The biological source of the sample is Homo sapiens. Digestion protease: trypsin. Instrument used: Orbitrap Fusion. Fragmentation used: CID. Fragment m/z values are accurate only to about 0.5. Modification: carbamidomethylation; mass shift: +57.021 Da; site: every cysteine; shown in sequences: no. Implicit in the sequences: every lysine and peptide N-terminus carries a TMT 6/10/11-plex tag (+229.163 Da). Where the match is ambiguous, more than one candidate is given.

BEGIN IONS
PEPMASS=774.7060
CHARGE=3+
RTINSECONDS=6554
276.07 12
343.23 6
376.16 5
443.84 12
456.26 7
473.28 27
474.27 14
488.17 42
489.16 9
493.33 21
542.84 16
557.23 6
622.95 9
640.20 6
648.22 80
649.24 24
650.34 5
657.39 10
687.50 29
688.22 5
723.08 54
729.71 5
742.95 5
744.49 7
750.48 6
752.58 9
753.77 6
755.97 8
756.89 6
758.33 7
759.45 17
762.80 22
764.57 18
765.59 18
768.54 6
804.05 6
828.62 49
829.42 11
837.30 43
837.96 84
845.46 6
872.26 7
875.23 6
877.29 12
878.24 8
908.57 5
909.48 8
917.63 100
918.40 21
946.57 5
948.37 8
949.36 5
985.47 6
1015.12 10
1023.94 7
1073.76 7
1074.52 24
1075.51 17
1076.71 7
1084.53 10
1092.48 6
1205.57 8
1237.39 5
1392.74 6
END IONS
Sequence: HFIMQVVCEATQCPDTR picked at isotope +1, probability 0.90
Mods: only the fixed ones | Theoretical neutral mass: 2320.0965 Da | Explained intensity: 56% | Bond coverage: 9 of 16 | From protein: Importin subunit beta-1 (KPNB1, Q14974) | Location: 216-232
Ions assigned:
- 276.07: y2
- 488.17: y4
- 648.22: y5
- 877.29: y7
- 948.37: y8
- 1237.39: y10
- 443.84: b5++
- 985.47: b6
- 493.33: b6++
- 1084.53: b7
- 542.84: b7++
- 622.95: b8++
- 687.50: b9++
- 723.08: b10++
- 837.30: b12++
- 917.63: b13++
- 764.57: b11-H2O++
- 828.62: b12-H2O++
- 768.54: prec-H2O+++
- 489.16: y4 13C
- 649.24: y5 13C
- 878.24: y7 13C
- 949.36: y8 13C